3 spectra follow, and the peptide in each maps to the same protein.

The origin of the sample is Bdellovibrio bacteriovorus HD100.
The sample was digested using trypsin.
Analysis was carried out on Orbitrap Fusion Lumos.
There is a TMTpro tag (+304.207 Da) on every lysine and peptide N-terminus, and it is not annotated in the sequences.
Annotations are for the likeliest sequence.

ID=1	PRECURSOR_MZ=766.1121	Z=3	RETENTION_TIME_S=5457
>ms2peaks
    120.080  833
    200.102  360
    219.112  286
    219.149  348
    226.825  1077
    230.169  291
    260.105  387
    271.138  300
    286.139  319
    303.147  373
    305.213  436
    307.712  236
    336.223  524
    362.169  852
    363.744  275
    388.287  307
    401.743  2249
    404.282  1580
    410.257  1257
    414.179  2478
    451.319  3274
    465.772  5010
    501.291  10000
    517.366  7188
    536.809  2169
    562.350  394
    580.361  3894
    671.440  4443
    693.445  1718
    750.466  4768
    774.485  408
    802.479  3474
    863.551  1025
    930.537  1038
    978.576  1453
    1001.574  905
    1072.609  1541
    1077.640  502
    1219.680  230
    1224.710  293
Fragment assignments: 120.080 immonium F; 200.102 internal QA; 219.112 internal AF; 260.105 internal MQ; 271.138 internal QAA; 286.139 internal DIG; 305.213 cleaved tag; 362.169 internal FVD; 404.282 b1; 414.179 internal PGMQ; 451.319 y1; 517.366 b2; 562.350 y2-H2O; 580.361 y2; 671.440 b4; 693.445 y3; 750.466 y4; 774.485 a5; 802.479 b5; 863.551 y5; 930.537 b6; 978.576 y6; 1001.574 b7; 1072.609 b8; 1077.640 y7; 1219.680 b9; 1224.710 y8
First choice: VLPGMQAAFVDIGLEK
Certainty: near certain, 99%

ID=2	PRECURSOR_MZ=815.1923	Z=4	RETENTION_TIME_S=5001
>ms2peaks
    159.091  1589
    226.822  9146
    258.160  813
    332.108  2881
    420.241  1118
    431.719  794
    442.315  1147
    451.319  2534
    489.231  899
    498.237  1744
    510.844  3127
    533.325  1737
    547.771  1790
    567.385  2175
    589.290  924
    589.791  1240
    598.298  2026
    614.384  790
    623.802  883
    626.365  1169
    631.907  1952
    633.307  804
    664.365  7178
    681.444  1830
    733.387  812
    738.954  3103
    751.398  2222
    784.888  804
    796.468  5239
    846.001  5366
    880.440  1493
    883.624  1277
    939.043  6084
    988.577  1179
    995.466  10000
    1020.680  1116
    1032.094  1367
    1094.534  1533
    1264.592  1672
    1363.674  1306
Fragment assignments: 159.091 immonium W; 332.108 internal SED; 420.241 b1; 442.315 y2 2+; 451.319 y1; 510.844 y3 2+; 533.325 b2; 567.385 y4 2+; 626.365 y10 3+; 631.907 y5 2+; 664.365 b3; 681.444 y6 2+; 733.387 b4-H2O; 738.954 y7 2+; 751.398 b4; 796.468 y8 2+; 846.001 y9 2+; 880.440 b5; 883.624 y2; 939.043 y10 2+; 988.577 y11 2+; 995.466 b6; 1020.680 y3; 1032.094 y12 2+; 1094.534 b7; 1363.674 b10-H2O
First choice: DLMSEDVTSVWVDDVEIHKK
Certainty: near certain, 99%

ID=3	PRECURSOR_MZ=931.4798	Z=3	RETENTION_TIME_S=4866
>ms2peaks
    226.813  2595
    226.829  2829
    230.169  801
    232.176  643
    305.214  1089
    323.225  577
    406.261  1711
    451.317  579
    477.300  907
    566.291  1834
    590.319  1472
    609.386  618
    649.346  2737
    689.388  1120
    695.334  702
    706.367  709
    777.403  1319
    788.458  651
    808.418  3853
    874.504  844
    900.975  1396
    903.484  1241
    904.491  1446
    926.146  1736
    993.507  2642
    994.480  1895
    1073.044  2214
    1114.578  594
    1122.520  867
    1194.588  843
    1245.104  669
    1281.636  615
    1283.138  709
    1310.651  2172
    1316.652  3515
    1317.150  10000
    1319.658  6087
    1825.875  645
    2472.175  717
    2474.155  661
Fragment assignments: 305.214 cleaved tag; 406.261 b1; 477.300 b2; 566.291 y4; 649.346 b4; 695.334 y5; 706.367 b5; 777.403 b6; 808.418 y6; 994.480 y8; 1122.520 b9
First choice: TAGDGASEEMLKADIEYLDR
Certainty: near certain, 99%

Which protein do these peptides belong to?
Ribonuclease G (cafA, Q6MGS1).

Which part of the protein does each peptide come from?
VLPGMQAAFVDIGLEK (49-64), TAGDGASEEMLKADIEYLDR (186-205), DLMSEDVTSVWVDDVEIHKK (236-255).

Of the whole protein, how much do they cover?
Sequence coverage is 11% (56 of 505 residues).